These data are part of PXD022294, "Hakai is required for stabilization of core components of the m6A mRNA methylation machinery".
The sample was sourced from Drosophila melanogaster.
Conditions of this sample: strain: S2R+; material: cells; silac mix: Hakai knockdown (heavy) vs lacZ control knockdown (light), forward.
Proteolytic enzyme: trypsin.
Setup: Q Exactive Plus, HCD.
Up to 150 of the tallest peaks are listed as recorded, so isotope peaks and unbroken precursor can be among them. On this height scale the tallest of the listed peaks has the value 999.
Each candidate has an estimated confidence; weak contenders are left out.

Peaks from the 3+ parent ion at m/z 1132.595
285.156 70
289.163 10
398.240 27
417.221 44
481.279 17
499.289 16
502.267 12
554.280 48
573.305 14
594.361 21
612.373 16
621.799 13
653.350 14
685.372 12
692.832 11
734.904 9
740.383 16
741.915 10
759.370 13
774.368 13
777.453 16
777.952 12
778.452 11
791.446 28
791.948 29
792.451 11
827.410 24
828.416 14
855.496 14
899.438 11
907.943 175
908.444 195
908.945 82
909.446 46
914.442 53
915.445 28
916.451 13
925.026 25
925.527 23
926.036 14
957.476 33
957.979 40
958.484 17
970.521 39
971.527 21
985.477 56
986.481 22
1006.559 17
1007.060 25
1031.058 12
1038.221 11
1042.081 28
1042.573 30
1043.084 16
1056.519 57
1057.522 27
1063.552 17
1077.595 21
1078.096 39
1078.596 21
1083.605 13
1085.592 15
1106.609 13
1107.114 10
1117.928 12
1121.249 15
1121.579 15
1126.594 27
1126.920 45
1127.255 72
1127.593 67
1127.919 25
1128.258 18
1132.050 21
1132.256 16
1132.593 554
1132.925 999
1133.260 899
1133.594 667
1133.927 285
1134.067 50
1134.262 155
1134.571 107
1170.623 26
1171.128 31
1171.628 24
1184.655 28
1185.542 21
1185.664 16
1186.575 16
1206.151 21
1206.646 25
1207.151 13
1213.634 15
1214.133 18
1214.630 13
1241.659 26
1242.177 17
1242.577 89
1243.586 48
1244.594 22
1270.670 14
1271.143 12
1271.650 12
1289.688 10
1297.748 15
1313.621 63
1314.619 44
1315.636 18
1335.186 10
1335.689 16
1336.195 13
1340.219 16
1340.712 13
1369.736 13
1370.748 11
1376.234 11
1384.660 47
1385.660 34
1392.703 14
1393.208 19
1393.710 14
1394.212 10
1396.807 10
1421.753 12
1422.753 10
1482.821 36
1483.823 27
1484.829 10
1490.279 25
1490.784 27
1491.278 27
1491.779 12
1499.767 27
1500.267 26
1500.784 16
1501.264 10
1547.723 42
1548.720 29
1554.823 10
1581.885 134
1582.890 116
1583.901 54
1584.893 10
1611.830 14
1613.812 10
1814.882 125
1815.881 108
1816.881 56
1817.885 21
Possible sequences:
* GQVITIDKDGKDVIVPGLYAAGEAASSSVHGANR: high, 99%
Modified residues: none; Chemical formula: C146H239N43O50; Bonds covered: 24 of 33; Protein's organism: Drosophila melanogaster; Residues whose order the peaks leave open: G1-V3, G10-D12, P16-L18, G22-E23, G31-A32, N33-R34
Ions assigned: 285.156 is b3 | 289.163 is y2 | 398.240 is b4 | 417.221 is y4 | 481.279 is b5-H2O | 499.289 is b5 | 502.267 is internal PGLYA | 554.280 is y5 | 573.305 is internal PGLYAA | 594.361 is b6-H2O | 612.373 is b6 | 621.799 is y13++ | 653.350 is y6 | 685.372 is b13++ | 692.832 is y15++ | 740.383 is y7 | 741.915 is b14++ | 774.368 is y16++ | 791.446 is b15++ | 791.948 is b15++ M+1 | 792.451 is b15++ M+2 | 827.410 is y8 | 828.416 is y8 M+1 | 855.496 is b8 | 899.438 is y19-NH3++ | 907.943 is y19++ | 908.444 is y19++ M+1 | 908.945 is y19++ M+2 | 909.446 is y19++ M+3 | 914.442 is y9 | 915.445 is y9 M+1 | 916.451 is y9 M+2 | 925.026 is b18++ | 925.527 is b18++ M+1 | 926.036 is b18++ M+2 | 957.476 is y20++ | 957.979 is y20++ M+1 | 958.484 is y20++ M+2 | 970.521 is b9 | 971.527 is b9 M+1 | 985.477 is y10 | 986.481 is y10 M+1 | 1006.559 is b19++ | 1007.060 is b19++ M+1 | 1042.081 is b20++ | 1042.573 is b20++ M+1 | 1043.084 is b20++ M+2 | 1056.519 is y11 | 1057.522 is y11 M+1 | 1063.552 is y22++ | 1077.595 is b21++ | 1078.096 is b21++ M+1 | 1078.596 is b21++ M+2 | 1126.594 is precursor-H2O+++ | 1126.920 is precursor-H2O+++ M+1 | 1127.255 is precursor-H2O+++ M+2 | 1127.593 is precursor-H2O+++ M+3 | 1132.593 is precursor+++ | 1132.925 is precursor+++ M+1 | 1133.260 is precursor+++ M+2 | 1133.594 is precursor+++ M+3 | 1170.623 is b23++ | 1171.128 is b23++ M+1 | 1171.628 is b23++ M+2 | 1206.151 is b24++ | 1206.646 is b24++ M+1 | 1207.151 is b24++ M+2 | 1213.634 is y25++ | 1214.133 is y25++ M+1 | 1214.630 is y25++ M+2 | 1241.659 is b25++ | 1242.577 is y13 | 1243.586 is y13 M+1 | 1244.594 is y13 M+2 | 1270.670 is b12 | 1271.143 is y26++ | 1271.650 is y26++ M+1 | 1313.621 is y14 | 1314.619 is y14 M+1 | 1335.186 is y27++ | 1335.689 is y27++ M+1 | 1336.195 is y27++ M+2 | 1369.736 is b13 | 1370.748 is b13 M+1 | 1384.660 is y15 | 1385.660 is y15 M+1 | 1392.703 is y28++ | 1393.208 is y28++ M+1 | 1393.710 is y28++ M+2 | 1394.212 is y28++ M+3 | 1421.753 is b29++ | 1482.821 is b14 | 1483.823 is b14 M+1 | 1484.829 is b14 M+2 | 1490.279 is b30++ | 1490.784 is b30++ M+1 | 1491.278 is b30++ M+2 | 1491.779 is b30++ M+3 | 1499.767 is y30++ | 1500.267 is y30++ M+1 | 1547.723 is y16 | 1548.720 is y16 M+1 | 1581.885 is b15 | 1582.890 is b15 M+1 | 1583.901 is b15 M+2 | 1584.893 is b15 M+3 | 1814.882 is y19 | 1815.881 is y19 M+1 | 1816.881 is y19 M+2 | 1817.885 is y19 M+3